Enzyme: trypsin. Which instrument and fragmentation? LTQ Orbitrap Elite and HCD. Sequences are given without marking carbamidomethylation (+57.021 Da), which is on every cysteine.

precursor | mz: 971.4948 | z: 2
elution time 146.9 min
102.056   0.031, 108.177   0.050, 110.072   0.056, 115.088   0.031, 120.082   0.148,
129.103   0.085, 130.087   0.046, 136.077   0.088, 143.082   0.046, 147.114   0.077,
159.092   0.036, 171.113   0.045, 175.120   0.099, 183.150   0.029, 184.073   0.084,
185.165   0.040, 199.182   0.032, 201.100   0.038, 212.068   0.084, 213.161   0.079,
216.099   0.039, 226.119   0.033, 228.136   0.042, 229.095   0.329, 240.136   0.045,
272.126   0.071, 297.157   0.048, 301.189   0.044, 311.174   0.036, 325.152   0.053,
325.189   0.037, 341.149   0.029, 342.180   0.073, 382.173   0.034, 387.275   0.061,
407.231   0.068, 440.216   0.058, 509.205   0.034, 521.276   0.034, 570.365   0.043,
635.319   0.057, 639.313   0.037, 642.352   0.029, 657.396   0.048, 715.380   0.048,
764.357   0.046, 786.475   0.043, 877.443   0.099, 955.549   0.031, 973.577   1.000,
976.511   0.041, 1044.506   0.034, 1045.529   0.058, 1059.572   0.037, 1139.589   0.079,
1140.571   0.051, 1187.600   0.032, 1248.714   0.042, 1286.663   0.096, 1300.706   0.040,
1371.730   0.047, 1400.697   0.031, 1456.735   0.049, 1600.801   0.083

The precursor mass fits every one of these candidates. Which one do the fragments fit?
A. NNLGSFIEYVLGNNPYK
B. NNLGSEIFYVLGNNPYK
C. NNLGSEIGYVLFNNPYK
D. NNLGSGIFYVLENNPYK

NNLGSGIFYVLENNPYK, choice D. Compare the matched b and y ions: 8 for A, 8 for B, 8 for C and 13 for D.

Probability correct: 0.99
Fragment assignments:
  147.114 y1
  407.231 y3
  521.276 y4
  635.319 y5
  764.357 y6
  877.443 y7
  976.511 y8
  1139.589 y9
  1286.663 y10
  1456.735 y12
  1600.801 y14
  229.095 b2
  342.180 b3
  129.103 y1-H2O
  130.087 y1-NH3
  212.068 b2-NH3
  325.152 b3-NH3
  382.173 b4-NH3
  639.313 b7-NH3
  201.100 a2
  102.056 imm(E)
  120.082 imm(F)
  136.077 imm(Y)